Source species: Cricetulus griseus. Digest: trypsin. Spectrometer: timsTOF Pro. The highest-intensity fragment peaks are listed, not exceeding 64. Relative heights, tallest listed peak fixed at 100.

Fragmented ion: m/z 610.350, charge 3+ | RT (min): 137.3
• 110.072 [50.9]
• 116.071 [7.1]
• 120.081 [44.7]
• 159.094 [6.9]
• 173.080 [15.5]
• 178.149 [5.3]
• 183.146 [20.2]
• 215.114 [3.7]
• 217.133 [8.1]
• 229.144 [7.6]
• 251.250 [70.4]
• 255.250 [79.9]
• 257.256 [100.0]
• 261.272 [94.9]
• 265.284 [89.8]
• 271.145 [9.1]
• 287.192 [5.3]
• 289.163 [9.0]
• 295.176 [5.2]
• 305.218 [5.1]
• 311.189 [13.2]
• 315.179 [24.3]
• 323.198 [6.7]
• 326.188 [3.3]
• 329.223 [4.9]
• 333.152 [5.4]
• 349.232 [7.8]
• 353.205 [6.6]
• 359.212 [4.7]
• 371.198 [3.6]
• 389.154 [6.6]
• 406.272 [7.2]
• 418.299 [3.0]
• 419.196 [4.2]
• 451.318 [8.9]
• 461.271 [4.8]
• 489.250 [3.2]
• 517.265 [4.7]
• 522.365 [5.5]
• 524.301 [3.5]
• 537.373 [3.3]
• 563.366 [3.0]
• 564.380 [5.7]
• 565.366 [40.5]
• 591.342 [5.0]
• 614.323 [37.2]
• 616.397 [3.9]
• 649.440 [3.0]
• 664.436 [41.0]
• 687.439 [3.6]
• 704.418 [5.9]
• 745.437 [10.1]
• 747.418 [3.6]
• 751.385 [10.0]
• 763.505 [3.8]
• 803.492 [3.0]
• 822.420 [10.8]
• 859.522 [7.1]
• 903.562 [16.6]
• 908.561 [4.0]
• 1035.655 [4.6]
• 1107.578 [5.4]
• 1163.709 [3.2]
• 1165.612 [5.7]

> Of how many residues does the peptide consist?
The peptide has 14 residues.

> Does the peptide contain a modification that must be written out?
Yes. To be listed: a TMTpro tag on the N-terminus.

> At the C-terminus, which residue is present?
The residue is arginine (R).

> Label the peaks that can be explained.
289.163 is y3+ +GGR | 517.265 is y5+ +LD | 614.323 is y6+ +P | 751.385 is y7+ +H | 822.420 is y8+ +A | 1165.612 is y11+ +PFV | 565.366 is b2+ +(+304.21)-FL | 664.436 is b3+ +V | 908.561 is b5+ +PF | 215.114 is y2-NH3+ | 704.418 is b10-H2O++ | 537.373 is a2+ | 110.072 is immonium H | 120.081 is immonium F

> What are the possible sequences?
(+304.21)-FLVPFVAHPLDGGR [99%]

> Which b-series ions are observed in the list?
b2, b3 and b5.

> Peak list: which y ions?
y3, y5, y6, y7, y8 and y11.